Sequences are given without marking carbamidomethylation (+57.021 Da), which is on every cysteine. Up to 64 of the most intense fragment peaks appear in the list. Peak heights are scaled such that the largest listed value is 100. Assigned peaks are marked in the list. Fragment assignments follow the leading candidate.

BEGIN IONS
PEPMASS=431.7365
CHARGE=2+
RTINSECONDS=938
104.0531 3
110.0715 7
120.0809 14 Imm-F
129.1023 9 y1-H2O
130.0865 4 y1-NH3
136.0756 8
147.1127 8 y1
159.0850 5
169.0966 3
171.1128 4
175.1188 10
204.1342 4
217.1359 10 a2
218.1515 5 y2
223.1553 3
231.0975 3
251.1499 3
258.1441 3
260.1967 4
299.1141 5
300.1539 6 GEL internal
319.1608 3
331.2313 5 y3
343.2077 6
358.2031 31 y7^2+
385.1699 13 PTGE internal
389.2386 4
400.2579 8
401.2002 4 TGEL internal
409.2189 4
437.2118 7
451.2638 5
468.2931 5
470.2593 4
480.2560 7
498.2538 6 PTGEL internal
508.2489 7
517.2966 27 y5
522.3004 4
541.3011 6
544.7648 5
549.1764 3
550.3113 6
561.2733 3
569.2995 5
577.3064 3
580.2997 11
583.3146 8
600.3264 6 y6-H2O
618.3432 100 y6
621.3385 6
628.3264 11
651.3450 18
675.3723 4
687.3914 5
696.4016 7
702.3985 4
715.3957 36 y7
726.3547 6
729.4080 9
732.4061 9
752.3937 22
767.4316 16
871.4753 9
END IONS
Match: FPTGELAK
Chance of being right: 99%
Alternatives: nothing close
Modified residues: none
Calculated monoisotopic mass: 861.4596 Da
Precursor error: -1.4 ppm
Intensity explained: 48%
Backbone bonds with an ion: 6 of 7
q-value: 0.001
Protein: Translocon-associated protein subunit alpha (PPAR00522_LOCUS22051, A0A7S0YXF5)

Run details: Organism: Polytomella sp. SAG 198.80. Experimental condition: strain: SAG 198.80; material: cells; medium: HAP medium with acetate (1 gC/L); time: exponential growth phase. Cleaved with trypsin. Acquisition instrument: Q Exactive HF.